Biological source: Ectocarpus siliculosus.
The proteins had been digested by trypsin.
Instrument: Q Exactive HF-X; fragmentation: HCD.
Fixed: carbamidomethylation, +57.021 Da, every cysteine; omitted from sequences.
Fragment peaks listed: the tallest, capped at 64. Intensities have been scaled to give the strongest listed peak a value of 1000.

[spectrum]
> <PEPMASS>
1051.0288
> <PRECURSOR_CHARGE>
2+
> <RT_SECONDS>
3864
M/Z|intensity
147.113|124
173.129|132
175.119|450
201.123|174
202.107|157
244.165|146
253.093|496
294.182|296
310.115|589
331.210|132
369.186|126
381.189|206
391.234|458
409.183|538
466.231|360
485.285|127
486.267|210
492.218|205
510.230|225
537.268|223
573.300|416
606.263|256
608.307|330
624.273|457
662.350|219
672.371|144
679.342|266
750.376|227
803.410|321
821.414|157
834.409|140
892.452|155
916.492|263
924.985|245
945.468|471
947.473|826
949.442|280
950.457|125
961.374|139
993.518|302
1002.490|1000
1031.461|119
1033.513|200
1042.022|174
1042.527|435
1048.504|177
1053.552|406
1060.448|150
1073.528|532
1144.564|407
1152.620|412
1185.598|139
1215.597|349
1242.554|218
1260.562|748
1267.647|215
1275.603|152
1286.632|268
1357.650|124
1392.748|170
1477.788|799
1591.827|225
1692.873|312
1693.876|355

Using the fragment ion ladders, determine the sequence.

From precursor m/z 1051.0288 and charge 2+, the neutral mass comes to 2100.043 Da.

y ions read from the C-terminal end; the starting point is water plus a proton (19.018):
y1 175.119: +156.101 = R
y? 486.267: +311.148 = an unassigned stretch
y? 573.300: +87.033 = S
y? 672.371: +99.071 = V
y? 803.410: +131.039 = M
y? 916.492: +113.082 = L/I
y? 1053.552: +137.060 = H
y? 1152.620: +99.068 = V
y? 1267.647: +115.027 = D
y? 1477.788: +210.141 = possibly L/I + P (order not shown)
y? 1591.827: +114.039 = N
y? 1692.873: +101.046 = T
From the final y ion to the full peptide (MH+): 408.18 = an unassigned stretch

The b series is read from the N-terminus and starts from a proton (1.007):
b2 253.093: +252.086 = possibly D + H (order not shown)
b3 310.115: +57.022 = G
b4 409.183: +99.068 = V
b5 510.230: +101.047 = T
b6 624.273: +114.043 = N
b8 834.409: +210.136 = possibly L/I + P (order not shown)
b9 949.442: +115.033 = D
b10 1048.504: +99.062 = V

Combined: [252.086]GVTN[210.136]DVHLMVS[311.148]R. These steps give only the mass of each gap. L = Leu or Ile.

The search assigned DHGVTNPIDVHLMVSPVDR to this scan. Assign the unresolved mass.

DH weighs 252.086, for the gap of 252.086.
PI weighs 210.137, for the gap of 210.136.
PVD weighs 311.148, for the gap of 311.148.
The whole peptide comes to 2100.042 Da, against 2100.043 measured.

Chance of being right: 99%
Peaks accounted for:
internal VT-CO: 173.129
y1: 175.119
internal VT: 201.123
b2: 253.093
b3: 310.115
a4: 381.189
b4: 409.183
y4: 486.267
b5-H2O: 492.218
b5: 510.230
y5: 573.300
b6-H2O: 606.263
b6: 624.273
y6: 672.371
y7: 803.410
b8: 834.409
y8: 916.492
y17²⁺: 924.985
b9: 949.442
y18²⁺: 993.518
p-H2O²⁺: 1042.022
b10: 1048.504
y9: 1053.552
y10: 1152.620
y11: 1267.647
y13: 1477.788
y14: 1591.827
y15: 1692.873
y15 M+1: 1693.876